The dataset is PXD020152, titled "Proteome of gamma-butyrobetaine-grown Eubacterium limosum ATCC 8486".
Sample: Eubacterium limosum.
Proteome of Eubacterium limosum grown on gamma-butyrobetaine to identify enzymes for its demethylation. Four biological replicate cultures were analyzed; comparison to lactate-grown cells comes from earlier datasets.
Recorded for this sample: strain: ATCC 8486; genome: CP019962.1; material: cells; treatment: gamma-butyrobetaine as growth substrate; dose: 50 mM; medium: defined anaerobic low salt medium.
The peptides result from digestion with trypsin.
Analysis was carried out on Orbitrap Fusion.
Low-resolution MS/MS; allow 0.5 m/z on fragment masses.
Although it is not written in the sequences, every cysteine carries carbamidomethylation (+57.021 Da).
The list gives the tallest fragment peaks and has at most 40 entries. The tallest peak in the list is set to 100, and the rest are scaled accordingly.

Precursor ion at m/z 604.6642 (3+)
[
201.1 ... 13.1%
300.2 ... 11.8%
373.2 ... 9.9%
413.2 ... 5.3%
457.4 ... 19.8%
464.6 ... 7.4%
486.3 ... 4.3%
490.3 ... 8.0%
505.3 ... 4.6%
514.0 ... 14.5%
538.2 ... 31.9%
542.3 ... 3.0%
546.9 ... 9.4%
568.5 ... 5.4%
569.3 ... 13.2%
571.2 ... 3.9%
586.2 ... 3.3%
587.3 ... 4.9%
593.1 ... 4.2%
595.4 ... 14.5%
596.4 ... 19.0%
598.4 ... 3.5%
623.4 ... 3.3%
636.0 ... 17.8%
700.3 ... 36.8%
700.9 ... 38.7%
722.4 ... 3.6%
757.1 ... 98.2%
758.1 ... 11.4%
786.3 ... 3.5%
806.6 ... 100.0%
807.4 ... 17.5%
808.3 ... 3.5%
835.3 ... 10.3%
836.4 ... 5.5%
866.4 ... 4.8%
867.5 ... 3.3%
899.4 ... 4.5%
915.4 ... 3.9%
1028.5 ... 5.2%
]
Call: AEVIEEDIPIKESALR
Probability: 0.90
Also possible: nothing close
Chemical formula: C79H134N20O28; Error: +1.7 ppm; Matched intensity: 62%; Bonds covered: 7 of 15; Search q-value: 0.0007; Taxon: Eubacterium limosum; Neutral mass: 1810.971 Da; Residues the ladder does not order: A1-E2, P9-R16
Explained peaks:
y8++: 457.4
y9++ +I: 514.0
y10++ +D: 571.2
y11++ +E: 636.0
y12++ +E: 700.3
y13++ +I: 757.1
y14++ +V: 806.6
y14+++: 538.2
b2+ +AE: 201.1
b3+ +V: 300.2
b4+ +I: 413.2
b5+ +E: 542.3
b7+ +ED: 786.3
b8+ +I: 899.4